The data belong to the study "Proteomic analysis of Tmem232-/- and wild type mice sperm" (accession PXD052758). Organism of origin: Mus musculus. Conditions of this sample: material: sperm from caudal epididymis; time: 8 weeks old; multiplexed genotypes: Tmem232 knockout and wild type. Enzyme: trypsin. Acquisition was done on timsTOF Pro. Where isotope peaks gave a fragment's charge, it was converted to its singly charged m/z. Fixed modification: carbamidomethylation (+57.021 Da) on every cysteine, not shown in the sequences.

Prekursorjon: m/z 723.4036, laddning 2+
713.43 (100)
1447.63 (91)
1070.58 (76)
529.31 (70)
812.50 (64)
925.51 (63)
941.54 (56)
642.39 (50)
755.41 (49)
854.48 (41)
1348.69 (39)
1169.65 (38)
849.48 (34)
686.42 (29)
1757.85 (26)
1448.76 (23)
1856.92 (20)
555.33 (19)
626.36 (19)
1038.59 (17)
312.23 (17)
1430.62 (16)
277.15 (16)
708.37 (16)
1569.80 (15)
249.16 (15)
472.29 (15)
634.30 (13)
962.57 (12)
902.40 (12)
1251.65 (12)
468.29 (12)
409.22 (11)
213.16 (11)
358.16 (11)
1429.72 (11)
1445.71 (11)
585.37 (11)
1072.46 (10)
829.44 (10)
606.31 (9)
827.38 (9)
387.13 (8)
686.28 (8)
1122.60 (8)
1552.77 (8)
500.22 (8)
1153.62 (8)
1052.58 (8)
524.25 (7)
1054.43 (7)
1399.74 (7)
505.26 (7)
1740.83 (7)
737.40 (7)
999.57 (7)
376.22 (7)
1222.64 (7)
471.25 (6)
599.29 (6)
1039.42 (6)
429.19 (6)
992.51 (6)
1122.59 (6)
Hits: {"YLVEEVALPAVSR": 0.99}
Mods: none; Protein: Espin (Espn, Q9ET47); Position in protein: 54-66; Precursor neutral mass: 1444.793 Da; Residues the ladder does not order: Y1-L2, P9-R13
Peaks accounted for: 529.31 y_5 | 642.39 y_6 | 713.43 y_7 | 812.50 y_8 | 941.54 y_9 | 1070.58 y_10 | 1169.65 y_11 | 277.15 b_2 | 376.22 b_3 | 505.26 b_4 | 634.30 b_5 | 1052.58 y_10-18 | 249.16 a_2 | 606.31 a_5 | 358.16 internal VEE | 471.25 internal LVEE